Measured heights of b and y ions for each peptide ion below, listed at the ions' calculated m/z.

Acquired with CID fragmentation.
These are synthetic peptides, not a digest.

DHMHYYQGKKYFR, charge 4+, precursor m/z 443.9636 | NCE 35
127.05 1 b2++
161.60 1 y2++
174.40 1 b4+++
175.12 93 y1
205.12 6 y4+++
243.13 37 y3++
247.82 13 y5+++
253.09 242 b2
261.10 151 b4++
283.11 15 b6+++
307.18 128 y4++
309.51 12 y7+++
322.19 146 y2
325.80 8 b7+++
342.63 65 b5++
363.87 45 y8+++
371.22 55 y5++
384.13 135 b3
387.50 34 b9+++
399.73 135 y6++
418.22 855 y9+++
424.16 570 b6++
430.20 306 b10+++
463.91 487 y10+++
484.56 110 b11+++
485.25 619 y3
488.19 99 b7++
507.59 846 y11+++
516.70 95 b8++
521.19 382 b4
533.58 48 b12+++
545.30 999 y8++
553.27 100 y12+++
580.75 82 b9++
613.35 230 y4
626.83 984 y9++
684.26 71 b5
695.36 89 y10++
726.33 5 b11++
741.44 18 y5
760.88 3 y11++
798.46 56 y6
829.41 11 y12++
847.32 23 b6
926.52 11 y7
975.38 22 b7
1032.40 16 b8
1089.58 1 y8

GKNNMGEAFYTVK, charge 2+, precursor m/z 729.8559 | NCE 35
246.18 33 y2
300.17 43 b3
347.23 131 y3
364.70 1 y6++
366.16 8 b7++
414.21 44 b4
429.22 2 y7++
457.73 9 y8++
475.21 9 b9++
510.29 221 y4
523.25 5 y9++
545.25 110 b5
580.28 10 y10++
602.27 29 b6
607.27 32 b11++
637.30 25 y11++
656.80 32 b12++
657.36 158 y5
701.35 65 y12++
802.35 67 b8
857.44 109 y7
914.46 999 y8
949.42 112 b9
1045.50 227 y9
1112.48 90 b10
1159.55 265 y10
1213.53 79 b11
1273.59 420 y11
1312.60 147 b12

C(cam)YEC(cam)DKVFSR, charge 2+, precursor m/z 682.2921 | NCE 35
262.15 118 y2
318.70 9 y5++
324.10 204 b2
376.21 3 y6++
409.22 676 y3
453.14 389 b3
456.22 103 y7++
478.19 1 b7++
508.29 526 y4
520.75 167 y8++
595.24 34 b9++
602.28 312 y9++
613.17 70 b4
636.38 999 y5
728.20 253 b5
751.41 308 y6
856.30 94 b6
911.44 776 y7
955.36 276 b7
1040.48 866 y8
1102.43 116 b8
1189.47 54 b9
1203.55 32 y9

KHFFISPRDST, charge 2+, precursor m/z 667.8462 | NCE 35
207.10 4 y2
266.16 54 b2
288.14 4 y5++
322.12 3 y3
331.66 4 y6++
337.19 3 b5++
380.71 6 b6++
388.20 5 y7++
413.23 65 b3
429.24 9 b7++
478.23 25 y4
507.29 20 b8++
535.27 28 y9++
560.30 53 b4
564.80 49 b9++
575.28 92 y5
603.80 999 y10++
662.31 69 y6
673.38 22 b5
760.41 44 b6
775.39 171 y7
857.47 10 b7
922.46 450 y8
1013.57 3 b8
1069.53 443 y9
1128.59 3 b9
1206.59 63 y10
1215.63 5 b10

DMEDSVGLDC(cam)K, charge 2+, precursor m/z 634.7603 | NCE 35
247.07 138 b2
307.14 192 y2
346.18 2 y6++
376.12 143 b3
389.69 4 y7++
422.17 531 y3
447.21 2 y8++
491.14 112 b4
511.73 144 y9++
535.25 141 y4
577.25 37 y10++
578.18 144 b5
592.28 999 y5
677.24 264 b6
691.34 198 y6
734.27 96 b7
778.38 198 y7
847.35 334 b8
893.40 435 y8
962.38 111 b9
1022.45 438 y9
1122.41 41 b10

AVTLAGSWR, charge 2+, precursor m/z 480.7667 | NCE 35
171.11 75 b2
175.12 17 y1
253.13 1 y4++
272.16 106 b3
288.65 1 y5++
345.19 3 y6++
361.20 68 y2
385.24 138 b4
395.71 421 y7++
445.25 14 y8++
448.23 124 y3
456.28 552 b5
505.25 999 y4
513.30 61 b6
576.29 608 y5
600.34 46 b7
689.37 177 y6
786.41 20 b8
790.42 520 y7
889.49 1 y8